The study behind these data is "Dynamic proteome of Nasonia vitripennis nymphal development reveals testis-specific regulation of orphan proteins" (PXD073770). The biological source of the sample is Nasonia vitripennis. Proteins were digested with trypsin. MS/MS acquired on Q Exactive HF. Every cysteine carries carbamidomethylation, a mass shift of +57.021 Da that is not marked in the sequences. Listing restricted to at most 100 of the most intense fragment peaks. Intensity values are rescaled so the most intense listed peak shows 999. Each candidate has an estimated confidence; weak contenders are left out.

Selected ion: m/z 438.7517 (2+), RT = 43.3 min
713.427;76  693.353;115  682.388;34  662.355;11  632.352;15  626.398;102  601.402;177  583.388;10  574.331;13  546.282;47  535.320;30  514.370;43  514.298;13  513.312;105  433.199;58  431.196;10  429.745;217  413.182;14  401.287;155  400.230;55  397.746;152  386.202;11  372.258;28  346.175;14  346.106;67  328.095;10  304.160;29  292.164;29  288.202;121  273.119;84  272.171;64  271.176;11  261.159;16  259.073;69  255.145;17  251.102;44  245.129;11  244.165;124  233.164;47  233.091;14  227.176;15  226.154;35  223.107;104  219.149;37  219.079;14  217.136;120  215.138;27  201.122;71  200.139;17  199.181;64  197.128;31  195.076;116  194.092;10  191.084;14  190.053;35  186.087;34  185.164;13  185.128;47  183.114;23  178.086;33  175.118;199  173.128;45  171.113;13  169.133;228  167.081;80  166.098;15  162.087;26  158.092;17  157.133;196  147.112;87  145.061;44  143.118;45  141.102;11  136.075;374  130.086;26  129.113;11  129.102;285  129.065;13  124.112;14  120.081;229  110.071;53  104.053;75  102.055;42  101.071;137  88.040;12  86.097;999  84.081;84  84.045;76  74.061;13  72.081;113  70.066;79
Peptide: YSLLQPR (confidence 99%)
Modified residues: none
Elemental formula: C40H65N11O11
Calculated monoisotopic mass: 875.4865 Da
Matched intensity: 40%
Cleavages seen: 6 of 6
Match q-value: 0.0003
Protein: Heat shock protein 75 kDa, mitochondrial (A0A7M7Q761)
Location: 635-641
Organism: Nasonia vitripennis
Residues the ladder does not order: none
Assignments:
* 175.118 = y1 +R
* 272.171 = y2 +P
* 400.230 = y3 +Q
* 513.312 = y4 +L
* 626.398 = y5 +L
* 713.427 = y6 +S
* 251.102 = b2 +YS
* 158.092 = y1-NH3
* 255.145 = y2-NH3
* 233.091 = b2-H2O
* 346.175 = b3-H2O
* 223.107 = a2
* 429.745 = precursor-H2O^2+
* 70.066 = P immonium
* 84.045 = Q-NH3 immonium
* 86.097 = L/I immonium
* 101.071 = Q immonium
* 129.113 = R immonium
* 136.075 = Y immonium